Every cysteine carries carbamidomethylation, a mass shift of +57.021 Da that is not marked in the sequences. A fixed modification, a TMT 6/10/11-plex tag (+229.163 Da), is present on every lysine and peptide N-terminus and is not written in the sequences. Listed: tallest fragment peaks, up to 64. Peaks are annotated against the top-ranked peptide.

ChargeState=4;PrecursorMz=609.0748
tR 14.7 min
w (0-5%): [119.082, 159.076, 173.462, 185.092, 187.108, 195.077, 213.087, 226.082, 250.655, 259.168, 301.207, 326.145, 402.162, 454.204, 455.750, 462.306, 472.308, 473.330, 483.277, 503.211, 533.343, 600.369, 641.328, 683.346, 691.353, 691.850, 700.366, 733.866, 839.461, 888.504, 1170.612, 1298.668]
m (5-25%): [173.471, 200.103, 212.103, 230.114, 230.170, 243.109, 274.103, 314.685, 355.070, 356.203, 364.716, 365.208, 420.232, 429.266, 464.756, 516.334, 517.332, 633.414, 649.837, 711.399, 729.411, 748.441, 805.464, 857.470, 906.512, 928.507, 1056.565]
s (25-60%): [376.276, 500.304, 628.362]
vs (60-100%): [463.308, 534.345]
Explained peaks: y1 (376.28), y2 (463.31), y3 (534.35), y4 (633.41), y5 (748.44), y6 (805.46), y7 (906.51), b1 (301.21), b2 (429.27), b3 (500.30), b4 (628.36), b5 (729.41), b6 (857.47), b7 (928.51), b8 (1056.57), b9 (1170.61), b10 (1298.67), y3-H2O (516.33), y7-H2O (888.50), b3-NH3 (483.28), b5-H2O (711.40), b6-H2O (839.46), a3 (472.31), a4 (600.37), internal TG (159.08), internal QA (200.10), internal QT-H2O (212.10), internal QT (230.11), internal QN (243.11), internal TGD (274.10), internal QTGD (402.16), cleaved tag (230.17)
Shortlist:
- AQAQTQAQNQTQTGDVASK (99%)
Calculated mass: 2432.2661 Da
Protein match: Uncharacterized protein (CTHT_0013360, G0S1F0)
Position in protein: 383-401
Protein's organism: Chaetomium thermophilum
Observed mass: 2432.270 Da
Order taken from the database: T11-Q12

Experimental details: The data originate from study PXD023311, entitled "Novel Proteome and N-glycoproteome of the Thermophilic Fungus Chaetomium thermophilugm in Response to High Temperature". This sample is of Thermochaetoides thermophila origin. Conditions of this sample: strain: CGMCC 3.17990; material: mycelium; medium: CCM medium; time: 3 days growth; temperature: 30, 50 and 55 °C mixed in one TMT set; fraction: 1. Protein digestion was performed with trypsin. Acquisition: HCD on Q Exactive Plus.